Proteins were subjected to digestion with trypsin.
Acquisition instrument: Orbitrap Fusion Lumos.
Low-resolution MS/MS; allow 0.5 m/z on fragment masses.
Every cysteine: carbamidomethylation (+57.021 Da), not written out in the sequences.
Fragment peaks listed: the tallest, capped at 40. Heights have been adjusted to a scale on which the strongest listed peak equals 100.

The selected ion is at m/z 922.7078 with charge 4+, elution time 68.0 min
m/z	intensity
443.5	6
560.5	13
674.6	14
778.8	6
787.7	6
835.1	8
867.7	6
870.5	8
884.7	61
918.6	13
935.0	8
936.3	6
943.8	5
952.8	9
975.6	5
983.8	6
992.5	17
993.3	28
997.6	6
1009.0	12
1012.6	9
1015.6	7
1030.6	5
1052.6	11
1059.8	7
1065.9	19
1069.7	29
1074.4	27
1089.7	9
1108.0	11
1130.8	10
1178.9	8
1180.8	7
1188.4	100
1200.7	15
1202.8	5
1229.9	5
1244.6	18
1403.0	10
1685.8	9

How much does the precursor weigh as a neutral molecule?
Evaluating 4 × (m/z − 1.00728) gives 3686.802 Da.

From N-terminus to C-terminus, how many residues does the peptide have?
Its length is 33 residues.

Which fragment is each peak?
y4	560.5
y5 +N	674.6
y7 +PI	884.7
y8 +Q	1012.6
y9 +G	1069.7
y10 +M	1200.7
b10	1015.6
b15 2+	778.8
b16 2+ +L	835.1
b17 2+ +A	870.5
b18 2+ +E	935.0
b19 2+ +D	992.5
b20 2+ +Y	1074.4
b21 2+ +L	1130.8
b22 2+ +D	1188.4
b23 2+ +I	1244.6
b26 2+ +MGQ	1403.0
y9-NH3	1052.6
y19-H2O 2+	1108.0
b10-H2O	997.6
b19-H2O 2+	983.8
precursor-H2O 4+	918.6

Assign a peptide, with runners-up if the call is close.
1. VFNGSGKPIDRGPMVLAEDYLDIMGQPINPQCR 99%

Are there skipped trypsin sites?
Yes: after R11 (1 in all).

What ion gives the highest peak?
m/z 1188.4: b22 2+, the first 22 residues (VFNGSGKPIDRGPMVLAEDYLD), charge 2+.

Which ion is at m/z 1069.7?
Identity of m/z 1069.7: y9 - the last 9 residues (GQPINPQCR), charge 1+.